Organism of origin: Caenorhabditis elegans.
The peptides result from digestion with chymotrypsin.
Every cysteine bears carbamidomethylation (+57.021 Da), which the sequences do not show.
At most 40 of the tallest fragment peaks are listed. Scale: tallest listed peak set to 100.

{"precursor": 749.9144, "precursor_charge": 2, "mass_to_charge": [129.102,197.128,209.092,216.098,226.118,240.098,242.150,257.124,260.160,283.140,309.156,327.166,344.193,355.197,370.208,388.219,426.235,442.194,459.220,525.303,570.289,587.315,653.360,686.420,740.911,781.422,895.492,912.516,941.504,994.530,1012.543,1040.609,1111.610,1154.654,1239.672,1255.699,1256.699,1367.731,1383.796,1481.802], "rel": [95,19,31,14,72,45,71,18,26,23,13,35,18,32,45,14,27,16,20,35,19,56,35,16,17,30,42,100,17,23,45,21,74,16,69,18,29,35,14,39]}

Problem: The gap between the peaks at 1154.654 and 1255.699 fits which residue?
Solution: That is a gap of 101.045, so it matches threonine (T) (residue mass 101.048).

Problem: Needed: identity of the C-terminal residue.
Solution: Leucine or isoleucine, L/I.

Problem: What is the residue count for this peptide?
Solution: It contains 13 residues.

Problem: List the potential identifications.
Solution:
1. DKTNKPEKAVQQL (0.99)

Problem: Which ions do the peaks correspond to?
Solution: y2 +QL (260.160), y3 +Q (388.219), y6 +KAV (686.420), y8 +PE (912.516), y9 +K (1040.609), y10 +N (1154.654), y11 +T (1255.699), y12 +K (1383.796), b4 (459.220), b5 +K (587.315), b8 +PEK (941.504), b9 +A (1012.543), b10 +V (1111.610), b11 +Q (1239.672), b12 +Q (1367.731), y2-H2O (242.150), y3-H2O (370.208), y8-NH3 (895.492), b2-H2O (226.118), b3-H2O (327.166), b4-NH3 (442.194), b5-NH3 (570.289), b9-H2O (994.530), precursor-H2O++ (740.911), internal TN (216.098), internal QQ (257.124), internal KTN (344.193), internal KPE (355.197), internal PEKA (426.235), internal PEKAV (525.303), internal PEKAVQ (653.360)

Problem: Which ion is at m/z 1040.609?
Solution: m/z 1040.609 = y9; the last 9 residues (KPEKAVQQL), charge 1+.